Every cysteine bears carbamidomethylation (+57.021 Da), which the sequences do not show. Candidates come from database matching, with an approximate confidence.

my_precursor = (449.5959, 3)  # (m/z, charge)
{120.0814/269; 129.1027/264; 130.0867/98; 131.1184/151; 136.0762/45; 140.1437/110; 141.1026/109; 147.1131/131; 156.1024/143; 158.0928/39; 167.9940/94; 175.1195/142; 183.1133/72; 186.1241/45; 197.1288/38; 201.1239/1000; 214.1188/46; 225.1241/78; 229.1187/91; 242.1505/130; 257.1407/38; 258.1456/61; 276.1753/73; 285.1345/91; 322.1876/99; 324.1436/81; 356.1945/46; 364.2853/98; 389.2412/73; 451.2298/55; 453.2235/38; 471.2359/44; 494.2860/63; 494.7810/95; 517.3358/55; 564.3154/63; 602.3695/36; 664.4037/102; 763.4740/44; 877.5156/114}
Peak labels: 120.0814 Imm-F; 129.1027 y1-H2O; 130.0867 y1-NH3; 147.1131 y1; 186.1241 int(NV-CO); 201.1239 a2; 214.1188 int(NV); 229.1187 b2; 242.1505 int(LQ); 258.1456 y2-H2O; 356.1945 int(LQN); 389.2412 y3; 494.2860 y8-H2O++; 494.7810 y8-NH3++; 517.3358 y4; 664.4037 y5; 763.4740 y6; 877.5156 y7
Best candidate: DILQNVFKLEK
Match probability: 99%
Calculated monoisotopic mass: 1345.7606 Da
Precursor mass error: +3.9 ppm
Cleavages seen: 7 of 10
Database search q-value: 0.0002
Measured neutral mass: 1345.766 Da
Order not shown by the fragments: D1-I2, L3-Q4, L9-E10

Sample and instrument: Organism(s): Homo sapiens. Conditions of this sample: strain: Panc-1; material: pancreatic ductal adenocarcinoma cells; treatment: pull-down with bait Flag-PAI-1; extract: anti-Flag immunoprecipitate. Protein digestion was performed with trypsin. Acquisition: HCD on Q Exactive Plus.